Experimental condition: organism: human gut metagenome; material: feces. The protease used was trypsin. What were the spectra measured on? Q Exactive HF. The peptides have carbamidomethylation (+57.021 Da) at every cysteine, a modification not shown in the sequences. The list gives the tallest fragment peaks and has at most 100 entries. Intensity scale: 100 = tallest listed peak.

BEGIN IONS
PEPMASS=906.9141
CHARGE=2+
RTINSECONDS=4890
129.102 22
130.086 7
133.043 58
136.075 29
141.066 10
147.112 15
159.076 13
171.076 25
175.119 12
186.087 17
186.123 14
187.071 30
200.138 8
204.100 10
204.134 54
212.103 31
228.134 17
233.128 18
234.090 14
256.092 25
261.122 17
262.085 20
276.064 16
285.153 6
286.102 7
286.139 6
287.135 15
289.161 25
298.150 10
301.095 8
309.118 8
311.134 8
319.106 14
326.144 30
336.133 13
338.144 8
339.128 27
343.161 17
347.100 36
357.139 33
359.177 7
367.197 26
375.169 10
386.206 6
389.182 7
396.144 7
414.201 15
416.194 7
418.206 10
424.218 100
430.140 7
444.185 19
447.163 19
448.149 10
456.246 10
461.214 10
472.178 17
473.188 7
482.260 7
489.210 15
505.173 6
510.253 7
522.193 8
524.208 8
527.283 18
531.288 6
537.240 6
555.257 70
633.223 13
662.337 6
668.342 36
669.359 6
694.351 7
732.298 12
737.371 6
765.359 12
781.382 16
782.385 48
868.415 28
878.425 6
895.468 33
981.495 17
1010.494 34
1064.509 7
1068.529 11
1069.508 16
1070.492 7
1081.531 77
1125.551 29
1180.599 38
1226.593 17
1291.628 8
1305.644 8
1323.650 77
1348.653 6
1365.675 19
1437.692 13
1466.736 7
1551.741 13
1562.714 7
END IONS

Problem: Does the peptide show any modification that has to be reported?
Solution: No reportable modification.

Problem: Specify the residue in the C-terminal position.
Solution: Residue: lysine (K).

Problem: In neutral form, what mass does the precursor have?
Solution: 1811.814 Da. Working: subtract the proton mass 1.00728 from the m/z, then multiply by 2.

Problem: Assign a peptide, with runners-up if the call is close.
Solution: {"ADCTGQVADINLMGYGK": "high, 99%"}

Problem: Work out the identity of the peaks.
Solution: y1 +K (147.11); y2 +G (204.13); y3 +Y (367.20); y4 +G (424.22); y5 +M (555.26); y6 +L (668.34); y7 +N (782.39); y8 +I (895.47); y9 +D (1010.49); y10 +A (1081.53); y11 +V (1180.60); y13 +GQ (1365.68); y14 +T (1466.74); b2 +AD (187.07); b3 +C (347.10); b4 +T (448.15); b5 +G (505.17); b6 +Q (633.22); b7 +V (732.30); y1-H2O (129.10); y1-NH3 (130.09); y2-H2O (186.12); y7-NH3 (765.36); y10-NH3 (1064.51); y12-NH3 (1291.63); y13-NH3 (1348.65); b4-H2O (430.14); a2 (159.08); a3 (319.11); int GQ (186.09); int QV-CO (200.14); int QV (228.13); int CT-CO (234.09); int CT (262.09); int DC (276.06); int GQV (285.15); int VAD (286.14); int TGQ (287.14); int DIN (343.16); int NLMG (416.19); int CTGQ (447.16); int DINL (456.25); imm. C(cam) (133.04); imm. Y (136.08)
Apparently also in the isolation window: YPNNPTGSLSSYIENR, 2+, precursor 906.43. Ions: y1 (175.12); b2 (261.12); y2 (289.16); y3 (418.21); b4 (489.21); y4 (531.29); y5 (694.35); y6 (781.38); y7 (868.42); y8 (981.50); y9 (1068.53); y10 (1125.55); y11 (1226.59); y12 (1323.65); y13 (1437.69); y14 (1551.74)